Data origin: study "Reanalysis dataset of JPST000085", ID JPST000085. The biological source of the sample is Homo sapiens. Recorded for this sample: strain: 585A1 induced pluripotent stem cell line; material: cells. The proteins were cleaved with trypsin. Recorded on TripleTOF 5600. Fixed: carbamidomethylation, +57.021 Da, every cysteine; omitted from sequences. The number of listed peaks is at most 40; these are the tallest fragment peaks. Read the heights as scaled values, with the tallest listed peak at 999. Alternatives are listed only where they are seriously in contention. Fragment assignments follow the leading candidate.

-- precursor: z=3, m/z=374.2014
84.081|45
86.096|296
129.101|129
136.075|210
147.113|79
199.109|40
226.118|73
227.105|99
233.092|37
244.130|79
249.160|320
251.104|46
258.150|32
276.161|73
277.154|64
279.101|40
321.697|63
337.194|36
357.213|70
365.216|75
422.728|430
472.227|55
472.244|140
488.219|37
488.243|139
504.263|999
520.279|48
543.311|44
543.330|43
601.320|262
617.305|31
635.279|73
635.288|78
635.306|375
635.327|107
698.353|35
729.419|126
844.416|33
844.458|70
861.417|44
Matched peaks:
504.26	y8^2
422.73	y7^2
249.16	a2
86.10	imm. L/I
601.32	y5
136.08	imm. Y
472.24	internal DKID
488.24	y4
729.42	y6
227.11	internal PE
147.11	y1
244.13	internal DK
365.22	y6^2
276.16	y2
844.46	y7
277.15	b2
520.28	b4
251.10	internal YD-CO
84.08	imm. K-NH3
279.10	internal YD
199.11	internal PE-CO
258.15	y2-H2O
Plausible peptides:
* LYDKIDPEK, 0.99
PTMs: none
Elemental formula: C51H81N11O17
Precursor mass error: +1.1 ppm
Backbone bonds with an ion: 7 of 8
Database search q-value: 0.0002
Protein match: Acyl carrier protein, mitochondrial (NDUFAB1, O14561)
Taxon: Homo sapiens
Precursor neutral mass: 1119.582 Da
Order not fixed by the main ion series: D6-P7